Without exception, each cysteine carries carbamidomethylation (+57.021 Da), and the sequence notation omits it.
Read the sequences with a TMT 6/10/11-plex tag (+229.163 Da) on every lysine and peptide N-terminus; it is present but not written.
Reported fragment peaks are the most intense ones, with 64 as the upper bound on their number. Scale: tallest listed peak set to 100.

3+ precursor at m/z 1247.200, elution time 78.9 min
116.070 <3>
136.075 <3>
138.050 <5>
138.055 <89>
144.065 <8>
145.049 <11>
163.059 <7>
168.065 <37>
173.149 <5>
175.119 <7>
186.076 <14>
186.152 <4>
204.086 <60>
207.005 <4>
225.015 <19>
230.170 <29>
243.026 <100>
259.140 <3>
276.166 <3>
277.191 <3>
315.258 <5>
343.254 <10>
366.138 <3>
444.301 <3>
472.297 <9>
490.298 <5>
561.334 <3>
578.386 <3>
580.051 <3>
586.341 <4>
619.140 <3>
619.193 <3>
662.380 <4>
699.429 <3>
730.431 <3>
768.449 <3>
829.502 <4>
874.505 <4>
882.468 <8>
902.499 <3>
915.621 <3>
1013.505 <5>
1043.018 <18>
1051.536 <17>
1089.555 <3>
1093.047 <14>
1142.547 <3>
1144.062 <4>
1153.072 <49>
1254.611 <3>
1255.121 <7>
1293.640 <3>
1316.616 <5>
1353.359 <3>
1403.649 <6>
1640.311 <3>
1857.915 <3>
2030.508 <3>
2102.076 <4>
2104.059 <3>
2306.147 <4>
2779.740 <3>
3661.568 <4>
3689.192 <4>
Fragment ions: no ion series assigned
Peptide: not identified
Neutral mass: 3738.578 Da

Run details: The origin of the sample is Homo sapiens. Recorded for this sample: material: biliary tract cancer cells; strain: KKU-100; time: 15 min; extract: Fe(III)-IMAC phosphopeptide enrichment. Proteins were cut into peptides with trypsin. The experiment used Q Exactive as its mass spectrometer.